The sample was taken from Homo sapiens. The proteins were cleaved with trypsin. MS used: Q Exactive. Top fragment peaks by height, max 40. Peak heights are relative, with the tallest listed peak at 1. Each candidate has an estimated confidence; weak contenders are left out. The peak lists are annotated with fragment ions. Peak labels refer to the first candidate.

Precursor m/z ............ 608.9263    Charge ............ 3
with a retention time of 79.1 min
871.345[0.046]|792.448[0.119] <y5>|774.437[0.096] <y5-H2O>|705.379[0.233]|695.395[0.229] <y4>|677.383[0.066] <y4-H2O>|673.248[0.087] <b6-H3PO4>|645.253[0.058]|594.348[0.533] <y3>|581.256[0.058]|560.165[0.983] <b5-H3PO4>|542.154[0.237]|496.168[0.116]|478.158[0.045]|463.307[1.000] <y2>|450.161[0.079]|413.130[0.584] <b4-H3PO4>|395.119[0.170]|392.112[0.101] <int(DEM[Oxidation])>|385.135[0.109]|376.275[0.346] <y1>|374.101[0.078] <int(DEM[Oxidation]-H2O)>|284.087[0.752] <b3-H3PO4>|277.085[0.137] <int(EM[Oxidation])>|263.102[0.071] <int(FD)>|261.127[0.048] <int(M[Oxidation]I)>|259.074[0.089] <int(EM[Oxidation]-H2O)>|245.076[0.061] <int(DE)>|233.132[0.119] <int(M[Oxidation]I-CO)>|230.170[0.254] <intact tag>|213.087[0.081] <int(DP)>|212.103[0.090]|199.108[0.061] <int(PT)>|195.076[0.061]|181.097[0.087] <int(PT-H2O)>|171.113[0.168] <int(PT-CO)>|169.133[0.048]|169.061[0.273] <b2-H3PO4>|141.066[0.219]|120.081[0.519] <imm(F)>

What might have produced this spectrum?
{"[Acetyl]-S[Phospho]GDEM[Oxidation]IFDPTMSK[TMT6plex]": "almost certain"}

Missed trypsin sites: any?
Count: 0.

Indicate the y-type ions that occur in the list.
y1, y2, y3, y4 and y5.

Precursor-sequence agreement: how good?
Calculated m/z: 608.9260; error: +0.5 ppm.

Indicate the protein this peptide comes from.
Eukaryotic translation initiation factor 2 subunit 2 (EIF2S2, P20042), residues 2 to 14.